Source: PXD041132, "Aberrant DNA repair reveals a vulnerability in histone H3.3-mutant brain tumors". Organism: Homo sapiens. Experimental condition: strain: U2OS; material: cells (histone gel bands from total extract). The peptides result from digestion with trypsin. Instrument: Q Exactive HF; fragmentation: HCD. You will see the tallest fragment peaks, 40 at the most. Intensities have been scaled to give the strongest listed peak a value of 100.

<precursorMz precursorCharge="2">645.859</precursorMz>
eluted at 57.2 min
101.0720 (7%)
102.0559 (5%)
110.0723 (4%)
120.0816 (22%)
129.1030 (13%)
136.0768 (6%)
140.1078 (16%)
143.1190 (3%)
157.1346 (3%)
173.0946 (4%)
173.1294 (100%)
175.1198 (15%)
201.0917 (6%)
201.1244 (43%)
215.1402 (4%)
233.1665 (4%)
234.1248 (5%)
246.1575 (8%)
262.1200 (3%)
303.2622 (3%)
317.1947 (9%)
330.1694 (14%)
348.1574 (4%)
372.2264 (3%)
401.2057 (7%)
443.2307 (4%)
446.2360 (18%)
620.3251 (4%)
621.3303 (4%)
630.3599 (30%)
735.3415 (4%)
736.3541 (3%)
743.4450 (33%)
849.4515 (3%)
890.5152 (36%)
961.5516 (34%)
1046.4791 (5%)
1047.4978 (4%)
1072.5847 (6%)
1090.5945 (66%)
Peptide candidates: {"TVEAFLK[Propionyl]EAAR": "90%"}
Modified residues: propionylation on K7
Bond coverage: 9 of 10
Source protein: Translation initiation factor eIF2B subunit beta (EIF2B2, P49770)
Species: Homo sapiens
Stretches of unproven order: T1-V2
Assigned peaks: imm(E) 102.0559; imm(F) 120.0816; a2 173.1294; y1 175.1198; b2 201.1244; y2 246.1575; y3 317.1947; b3 330.1694; internal EAF 348.1574; y6^2+ 372.2264; b4 401.2057; y4 446.2360; y5 630.3599; y6 743.4450; y7 890.5152; y8 961.5516; y9-H2O 1072.5847; y9 1090.5945